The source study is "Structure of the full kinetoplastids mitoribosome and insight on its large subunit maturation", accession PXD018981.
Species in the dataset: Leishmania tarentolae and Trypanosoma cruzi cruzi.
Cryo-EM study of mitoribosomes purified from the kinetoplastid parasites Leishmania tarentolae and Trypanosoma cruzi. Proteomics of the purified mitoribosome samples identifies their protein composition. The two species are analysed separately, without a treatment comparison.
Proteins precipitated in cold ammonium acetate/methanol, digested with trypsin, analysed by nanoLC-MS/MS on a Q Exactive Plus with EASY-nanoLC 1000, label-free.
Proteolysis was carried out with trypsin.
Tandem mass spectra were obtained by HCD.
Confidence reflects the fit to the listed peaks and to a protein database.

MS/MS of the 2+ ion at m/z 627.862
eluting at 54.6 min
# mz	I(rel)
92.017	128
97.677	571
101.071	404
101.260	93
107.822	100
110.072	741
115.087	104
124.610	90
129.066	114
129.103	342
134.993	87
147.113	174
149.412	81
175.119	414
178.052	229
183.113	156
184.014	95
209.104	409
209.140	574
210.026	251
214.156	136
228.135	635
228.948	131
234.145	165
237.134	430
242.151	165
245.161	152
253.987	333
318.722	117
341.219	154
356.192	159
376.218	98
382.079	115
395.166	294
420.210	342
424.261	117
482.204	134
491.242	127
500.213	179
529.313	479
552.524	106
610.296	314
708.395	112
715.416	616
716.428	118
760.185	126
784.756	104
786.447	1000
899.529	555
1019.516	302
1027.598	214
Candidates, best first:
1. GAVQLASVPKER, 0.99
Elemental formula: C54H95N17O17
Intensity explained: 37%
Backbone bonds with an ion: 7 of 11
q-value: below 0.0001
Protein's organism: Leishmania tarentolae
Precursor neutral mass: 1253.709 Da
Order not fixed by the main ion series: G1-A2, S7-V8, P9-E11
Assigned peaks: 101.071 [a2]; 129.066 [b2]; 175.119 [y1]; 228.135 [b3]; 341.219 [internal VQL]; 356.192 [b4]; 529.313 [y4]; 708.395 [b8-H2O]; 715.416 [y6]; 786.447 [y7]; 899.529 [y8]; 1027.598 [y9]